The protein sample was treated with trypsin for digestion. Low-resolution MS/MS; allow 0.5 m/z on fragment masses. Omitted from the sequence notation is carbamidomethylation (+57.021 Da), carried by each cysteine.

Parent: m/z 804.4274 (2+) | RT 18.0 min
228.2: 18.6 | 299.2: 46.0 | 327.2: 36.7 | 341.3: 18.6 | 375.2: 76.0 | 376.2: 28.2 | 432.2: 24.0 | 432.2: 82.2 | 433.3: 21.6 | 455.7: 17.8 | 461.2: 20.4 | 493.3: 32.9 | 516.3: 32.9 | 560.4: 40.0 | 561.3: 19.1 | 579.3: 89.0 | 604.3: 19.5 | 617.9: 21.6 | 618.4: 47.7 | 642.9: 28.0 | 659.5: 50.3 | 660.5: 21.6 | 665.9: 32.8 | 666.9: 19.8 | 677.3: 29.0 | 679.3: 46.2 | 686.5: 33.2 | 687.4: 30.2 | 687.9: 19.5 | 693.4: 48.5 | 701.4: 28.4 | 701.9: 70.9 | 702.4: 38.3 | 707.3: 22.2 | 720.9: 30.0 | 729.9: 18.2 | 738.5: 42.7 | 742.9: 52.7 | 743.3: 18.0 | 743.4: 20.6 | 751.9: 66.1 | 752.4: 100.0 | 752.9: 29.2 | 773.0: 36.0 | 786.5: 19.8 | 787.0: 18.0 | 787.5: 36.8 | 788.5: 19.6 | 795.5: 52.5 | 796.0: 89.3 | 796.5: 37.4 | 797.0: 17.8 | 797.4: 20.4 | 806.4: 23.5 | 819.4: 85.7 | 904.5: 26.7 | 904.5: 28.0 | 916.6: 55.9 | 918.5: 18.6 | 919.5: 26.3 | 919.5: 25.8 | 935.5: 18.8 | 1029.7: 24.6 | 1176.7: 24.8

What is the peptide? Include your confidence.
VPIHIVQELM[Oxidation]GPATS - almost certain

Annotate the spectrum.
375.2 is y4, 432.2 is y5, 433.3 is y5 M+1, 560.4 is b5, 561.3 is b5 M+1, 579.3 is y6, 659.5 is b6, 660.5 is b6 M+1, 665.9 is b12(2+), 701.4 is b13(2+), 751.9 is b14(2+), 787.5 is b7, 788.5 is b7 M+1, 795.5 is prec-H2O(2+), 916.6 is b8, 1029.7 is b9, 1176.7 is b10

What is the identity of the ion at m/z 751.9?
It is b14(2+) at m/z 751.9: the first 14 residues (VPIHIVQELMGPAT), charge 2+.

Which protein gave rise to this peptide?
Transcriptional modulator WTM1 (WTM1, Q12363), residues 140 to 154.

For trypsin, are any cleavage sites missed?
Zero.

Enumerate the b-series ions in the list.
b5, b6, b7, b8, b9, b10, b12, b13 and b14.